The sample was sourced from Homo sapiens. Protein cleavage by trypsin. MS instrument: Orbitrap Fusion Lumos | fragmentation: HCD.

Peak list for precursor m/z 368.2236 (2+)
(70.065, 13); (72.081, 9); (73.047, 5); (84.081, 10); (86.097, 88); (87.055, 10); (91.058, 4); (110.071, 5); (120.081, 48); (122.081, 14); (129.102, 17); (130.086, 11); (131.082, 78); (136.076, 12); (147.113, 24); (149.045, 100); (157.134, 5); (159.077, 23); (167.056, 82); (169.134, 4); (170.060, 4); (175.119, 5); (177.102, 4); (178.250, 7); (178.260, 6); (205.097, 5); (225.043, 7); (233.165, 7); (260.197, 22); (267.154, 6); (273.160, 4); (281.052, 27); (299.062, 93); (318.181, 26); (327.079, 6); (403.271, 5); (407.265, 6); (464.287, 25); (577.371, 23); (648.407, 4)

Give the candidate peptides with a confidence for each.
SALGFIK
Confidence in the match: 99%

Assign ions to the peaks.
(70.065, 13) ?; (72.081, 9) ?; (73.047, 5) ?; (84.081, 10) Imm-K-NH3; (86.097, 88) Imm-L/I; (87.055, 10) ?; (91.058, 4) ?; (110.071, 5) ?; (120.081, 48) Imm-F; (122.081, 14) ?; (129.102, 17) y1-H2O; (130.086, 11) y1-NH3; (131.082, 78) a2; (136.076, 12) ?; (147.113, 24) y1; (149.045, 100) ?; (157.134, 5) ?; (159.077, 23) b2; (167.056, 82) ?; (169.134, 4) ?; (170.060, 4) ?; (175.119, 5) ?; (177.102, 4) internal-GF-CO; (178.250, 7) ?; (178.260, 6) ?; (205.097, 5) internal-GF; (225.043, 7) ?; (233.165, 7) ?; (260.197, 22) y2; (267.154, 6) ?; (273.160, 4) ?; (281.052, 27) ?; (299.062, 93) ?; (318.181, 26) internal-LGF; (327.079, 6) ?; (403.271, 5) ?; (407.265, 6) y3; (464.287, 25) y4; (577.371, 23) y5; (648.407, 4) y6

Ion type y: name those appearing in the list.
y1, y2, y3, y4, y5 and y6.

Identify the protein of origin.
RRP12-like protein (RRP12, Q5JTH9), residues 961 to 967.